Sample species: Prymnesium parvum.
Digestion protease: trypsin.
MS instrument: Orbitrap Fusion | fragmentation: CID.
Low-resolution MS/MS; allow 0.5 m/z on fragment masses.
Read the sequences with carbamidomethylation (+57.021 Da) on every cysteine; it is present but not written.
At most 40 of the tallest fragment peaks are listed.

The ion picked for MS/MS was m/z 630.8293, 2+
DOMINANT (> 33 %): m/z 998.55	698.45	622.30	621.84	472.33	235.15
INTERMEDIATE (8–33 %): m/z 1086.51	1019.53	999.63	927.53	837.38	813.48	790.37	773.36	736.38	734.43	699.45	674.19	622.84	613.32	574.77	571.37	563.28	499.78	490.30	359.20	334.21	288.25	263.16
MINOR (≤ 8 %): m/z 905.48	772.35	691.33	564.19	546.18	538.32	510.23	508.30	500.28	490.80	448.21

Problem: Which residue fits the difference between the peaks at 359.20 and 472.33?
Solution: The step is 113.13; leucine or isoleucine (L/I) has residue mass 113.08 and matches it.

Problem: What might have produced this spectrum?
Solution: YVANDPELAIR
Confidence: 99%
Close rivals: none found

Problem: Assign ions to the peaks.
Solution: 288.25 is y_2 +IR, 359.20 is y_3 +A, 472.33 is y_4 +L, 698.45 is y_6 +PE, 813.48 is y_7 +D, 927.53 is y_8 +N, 998.55 is y_9 +A, 499.78 is y_9^2, 263.16 is b_2 +YV, 334.21 is b_3 +A, 448.21 is b_4 +N, 563.28 is b_5 +D, 1086.51 is b_10, 490.80 is y_9-H2O^2, 546.18 is b_5-NH3, 772.35 is b_7-NH3, 235.15 is a_2, 622.30 is parent-H2O^2, 564.19 is b_5 iso1, 699.45 is y_6 iso1, 999.63 is y_9 iso1